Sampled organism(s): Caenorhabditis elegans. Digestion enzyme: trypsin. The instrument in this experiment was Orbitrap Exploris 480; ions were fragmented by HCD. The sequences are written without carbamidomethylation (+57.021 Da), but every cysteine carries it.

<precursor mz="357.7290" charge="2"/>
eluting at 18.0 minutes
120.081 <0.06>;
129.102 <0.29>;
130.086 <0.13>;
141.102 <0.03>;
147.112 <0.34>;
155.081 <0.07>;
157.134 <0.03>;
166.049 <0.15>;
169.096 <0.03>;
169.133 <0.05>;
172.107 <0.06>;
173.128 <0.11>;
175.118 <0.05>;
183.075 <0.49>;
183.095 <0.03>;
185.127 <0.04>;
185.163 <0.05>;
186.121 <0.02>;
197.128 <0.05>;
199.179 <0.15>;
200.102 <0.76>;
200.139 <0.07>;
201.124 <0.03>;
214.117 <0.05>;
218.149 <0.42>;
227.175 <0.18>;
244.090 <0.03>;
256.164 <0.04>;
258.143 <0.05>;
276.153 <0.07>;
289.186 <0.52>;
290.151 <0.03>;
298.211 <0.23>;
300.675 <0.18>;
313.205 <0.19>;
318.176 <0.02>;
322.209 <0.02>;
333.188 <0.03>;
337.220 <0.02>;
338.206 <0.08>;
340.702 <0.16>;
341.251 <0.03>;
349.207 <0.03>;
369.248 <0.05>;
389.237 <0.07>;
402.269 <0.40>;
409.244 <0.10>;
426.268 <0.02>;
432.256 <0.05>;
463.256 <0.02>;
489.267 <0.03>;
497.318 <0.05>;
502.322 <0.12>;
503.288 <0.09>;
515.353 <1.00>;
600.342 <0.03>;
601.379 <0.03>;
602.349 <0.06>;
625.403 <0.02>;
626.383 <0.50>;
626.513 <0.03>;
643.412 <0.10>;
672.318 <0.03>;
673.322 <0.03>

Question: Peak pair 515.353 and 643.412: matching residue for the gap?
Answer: Delta = 128.059; match: glutamine (Q) (residue mass 128.059).

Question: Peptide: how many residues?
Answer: Length: 7 residues.

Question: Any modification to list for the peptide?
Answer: None.

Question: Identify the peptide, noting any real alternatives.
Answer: {"AQLLAAK": "confident"}

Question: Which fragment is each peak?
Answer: y5 (515.353); b2 (200.102); y3 (289.186); y6-NH3 (626.383); b2-NH3 (183.075); y2 (218.149); y4 (402.269); y1 (147.112); y1-H2O (129.102); int. LLA (298.211); int. LL (227.175); int. LL-CO (199.179); y1-NH3 (130.086); b4-NH3 (409.244); y6 (643.412); y2-H2O (200.139); a2 (172.107); int. LLAA (369.248); int. LAA (256.164); int. LA (185.127); y2-NH3 (201.124); int. LA-CO (157.134); b4 (426.268); y6++ (322.209)

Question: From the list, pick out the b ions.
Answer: b2 and b4.